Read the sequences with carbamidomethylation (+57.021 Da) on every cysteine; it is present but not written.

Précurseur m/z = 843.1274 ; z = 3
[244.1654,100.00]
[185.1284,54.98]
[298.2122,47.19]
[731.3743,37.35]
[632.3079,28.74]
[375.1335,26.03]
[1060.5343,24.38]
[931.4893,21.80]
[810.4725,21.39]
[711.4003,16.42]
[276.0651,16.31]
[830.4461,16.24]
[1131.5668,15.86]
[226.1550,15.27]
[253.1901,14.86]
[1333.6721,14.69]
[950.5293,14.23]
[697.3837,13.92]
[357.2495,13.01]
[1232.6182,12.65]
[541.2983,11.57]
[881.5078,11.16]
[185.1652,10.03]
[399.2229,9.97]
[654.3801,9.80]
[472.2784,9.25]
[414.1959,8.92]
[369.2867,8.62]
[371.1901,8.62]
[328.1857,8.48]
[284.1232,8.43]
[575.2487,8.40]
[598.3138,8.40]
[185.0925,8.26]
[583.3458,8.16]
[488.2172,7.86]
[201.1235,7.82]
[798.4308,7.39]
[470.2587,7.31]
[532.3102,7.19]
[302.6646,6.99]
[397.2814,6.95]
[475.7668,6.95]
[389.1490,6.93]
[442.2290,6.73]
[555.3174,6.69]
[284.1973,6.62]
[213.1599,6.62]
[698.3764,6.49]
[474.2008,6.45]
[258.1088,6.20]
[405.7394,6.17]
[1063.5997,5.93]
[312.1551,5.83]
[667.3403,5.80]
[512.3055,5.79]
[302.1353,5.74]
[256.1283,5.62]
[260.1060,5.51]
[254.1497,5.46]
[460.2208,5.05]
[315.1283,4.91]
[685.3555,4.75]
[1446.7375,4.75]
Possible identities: {"IALVDAAGVASLLTTAETVVCDIPK": "confident"}
Molecular formula: C111H191N27O37S
Calculated monoisotopic mass: 2526.3615 Da
Intensity explained: 80%
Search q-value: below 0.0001
Residues the ladder does not order: I1-A2, S11-L12, P24-K25
Peak annotations: 244.1654 -> y2 | 357.2495 -> y3 | 472.2784 -> y4 | 632.3079 -> y5 | 731.3743 -> y6 | 830.4461 -> y7 | 931.4893 -> y8 | 1060.5343 -> y9 | 1131.5668 -> y10 | 1232.6182 -> y11 | 1333.6721 -> y12 | 667.3403 -> y12²⁺ | 1446.7375 -> y13 | 185.1284 -> b2 | 298.2122 -> b3 | 397.2814 -> b4 | 512.3055 -> b5 | 583.3458 -> b6 | 654.3801 -> b7 | 711.4003 -> b8 | 810.4725 -> b9 | 881.5078 -> b10 | 226.1550 -> y2-H2O | 950.5293 -> b11-H2O | 369.2867 -> a4 | 185.1652 -> internal-LV-CO | 201.1235 -> internal-SL | 213.1599 -> internal-LV | 258.1088 -> internal-DAA | 260.1060 -> internal-VC | 276.0651 -> internal-CD | 284.1232 -> internal-TAE-H2O | 284.1973 -> internal-ALV | 302.1353 -> internal-TAE | 315.1283 -> internal-DAAG | 328.1857 -> internal-LVD | 375.1335 -> internal-VCD | 389.1490 -> internal-CDI | 399.2229 -> internal-ALVD | 460.2208 -> internal-TVVC | 474.2008 -> internal-VVCD | 488.2172 -> internal-VCDI

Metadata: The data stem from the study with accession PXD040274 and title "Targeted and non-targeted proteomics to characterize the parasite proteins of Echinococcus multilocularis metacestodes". The biological material was derived from Echinococcus multilocularis. Sample conditions: material: metacestode vesicle tissue; method: nanoLC C18, Q Exactive, data-dependent label-free. Proteins were proteolysed with trypsin. Fragmentation method: HCD.